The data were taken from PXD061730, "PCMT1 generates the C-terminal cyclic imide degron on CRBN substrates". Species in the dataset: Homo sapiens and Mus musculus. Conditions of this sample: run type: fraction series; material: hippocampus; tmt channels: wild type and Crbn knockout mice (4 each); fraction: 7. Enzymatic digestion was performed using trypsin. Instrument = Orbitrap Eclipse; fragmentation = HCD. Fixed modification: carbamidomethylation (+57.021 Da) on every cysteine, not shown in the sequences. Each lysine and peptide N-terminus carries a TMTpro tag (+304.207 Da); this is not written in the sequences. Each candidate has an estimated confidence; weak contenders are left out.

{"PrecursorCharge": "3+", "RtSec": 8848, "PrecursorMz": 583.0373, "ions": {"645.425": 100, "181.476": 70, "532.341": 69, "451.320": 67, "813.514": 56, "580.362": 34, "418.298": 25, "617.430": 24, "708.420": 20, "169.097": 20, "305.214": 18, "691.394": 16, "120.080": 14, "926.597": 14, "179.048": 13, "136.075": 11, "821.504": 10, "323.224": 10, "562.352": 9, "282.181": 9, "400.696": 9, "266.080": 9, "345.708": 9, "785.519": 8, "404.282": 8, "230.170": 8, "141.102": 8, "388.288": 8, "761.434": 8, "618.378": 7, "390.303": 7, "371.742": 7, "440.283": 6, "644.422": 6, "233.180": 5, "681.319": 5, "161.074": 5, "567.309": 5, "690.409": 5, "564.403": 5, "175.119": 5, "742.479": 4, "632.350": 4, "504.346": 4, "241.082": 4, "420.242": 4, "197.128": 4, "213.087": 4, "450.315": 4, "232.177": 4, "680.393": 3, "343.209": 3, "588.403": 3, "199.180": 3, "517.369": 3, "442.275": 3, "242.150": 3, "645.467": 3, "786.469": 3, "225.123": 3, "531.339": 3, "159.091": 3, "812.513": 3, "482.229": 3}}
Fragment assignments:
141.102: internal PA-CO
169.097: internal PA
242.150: internal LQ
282.181: internal IPA
305.214: cleaved tag
345.708: y3-H2O^2+
390.303: a1
418.298: b1
451.320: y1
504.346: a2
532.341: b2
562.352: y2-H2O
580.362: y2
617.430: a3
645.425: b3
690.409: y3-H2O
691.394: y3-NH3
708.420: y3
742.479: b4
785.519: a5
813.514: b5
821.504: y4
926.597: b6
Possible sequences:
1. INIPALLQEK (prob. 0.99)
Formula: C68[13C]14H141N15[15N]4O21
Calculated monoisotopic mass: 1746.0901 Da
Mass error: +0.0 ppm
Explained intensity: 65%
Bonds covered: 9 of 9
Measured neutral mass: 1746.090 Da
Cleavage: one end was not made by the enzyme